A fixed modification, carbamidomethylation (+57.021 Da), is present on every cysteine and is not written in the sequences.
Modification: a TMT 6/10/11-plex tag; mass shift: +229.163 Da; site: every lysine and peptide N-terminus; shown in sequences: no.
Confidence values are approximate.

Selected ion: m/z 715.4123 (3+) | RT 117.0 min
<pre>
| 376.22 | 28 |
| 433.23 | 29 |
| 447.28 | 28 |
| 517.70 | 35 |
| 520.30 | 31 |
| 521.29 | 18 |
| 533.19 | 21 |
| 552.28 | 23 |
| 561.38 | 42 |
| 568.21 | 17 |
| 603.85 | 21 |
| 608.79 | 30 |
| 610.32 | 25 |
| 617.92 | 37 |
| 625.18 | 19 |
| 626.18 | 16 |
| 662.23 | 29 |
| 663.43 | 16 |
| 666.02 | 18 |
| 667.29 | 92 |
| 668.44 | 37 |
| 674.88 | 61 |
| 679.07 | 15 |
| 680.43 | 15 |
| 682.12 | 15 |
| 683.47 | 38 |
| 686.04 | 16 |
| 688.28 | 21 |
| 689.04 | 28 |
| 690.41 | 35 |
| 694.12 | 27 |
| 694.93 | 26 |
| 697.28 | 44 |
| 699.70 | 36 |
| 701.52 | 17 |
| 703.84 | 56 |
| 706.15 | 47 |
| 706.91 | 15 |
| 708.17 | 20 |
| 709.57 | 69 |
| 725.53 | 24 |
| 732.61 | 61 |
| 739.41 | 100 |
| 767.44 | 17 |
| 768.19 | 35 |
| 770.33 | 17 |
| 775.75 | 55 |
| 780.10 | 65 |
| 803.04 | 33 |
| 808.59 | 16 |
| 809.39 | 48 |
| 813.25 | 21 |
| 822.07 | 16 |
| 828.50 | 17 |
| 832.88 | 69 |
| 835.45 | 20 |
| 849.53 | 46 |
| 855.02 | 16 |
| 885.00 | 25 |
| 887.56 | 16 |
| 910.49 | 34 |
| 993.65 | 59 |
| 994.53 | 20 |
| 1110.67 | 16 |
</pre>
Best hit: KGNIYSINEGYAK, probability 99%
Mods: only the fixed ones; Precursor mass error: -4.4 ppm; Explained intensity: 35%; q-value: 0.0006; Source protein: Fructose-1,6-bisphosphatase 1 (Fbp1, P19112); Protein positions: 206-218; Protein's organism: Rattus norvegicus; Measured neutral mass: 2143.215 Da; Order not shown by the fragments: K1-N3, I4-Y5
Fragment assignments: 376.22 y(1)+ +K, 447.28 y(2)+ +A, 610.32 y(3)+ +Y, 667.29 y(4)+ +G, 910.49 y(6)+ +NE, 1110.67 y(8)+ +SI, 694.12 y(10)++ +IY, 561.38 b(6)++, 617.92 b(7)++ +I, 674.88 b(8)++ +N, 739.41 b(9)++ +E, 768.19 b(10)++ +G, 849.53 b(11)++ +Y, 885.00 b(12)++ +A, 666.02 b(8)-H2O++, 709.57 parent-H2O+++, 668.44 y(4)+ iso1

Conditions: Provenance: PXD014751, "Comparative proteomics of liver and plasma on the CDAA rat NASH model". The sample analysed here came from Rattus norvegicus. Recorded for this sample: strain: Han Wistar (RjHan:WI); time: 12 weeks on diet; diet: CDAA and CSAA animals mixed in one TMT plex. The peptides result from digestion with trypsin. Spectra were recorded on Orbitrap Fusion Lumos using CID fragmentation. Fragment m/z values are accurate only to about 0.5.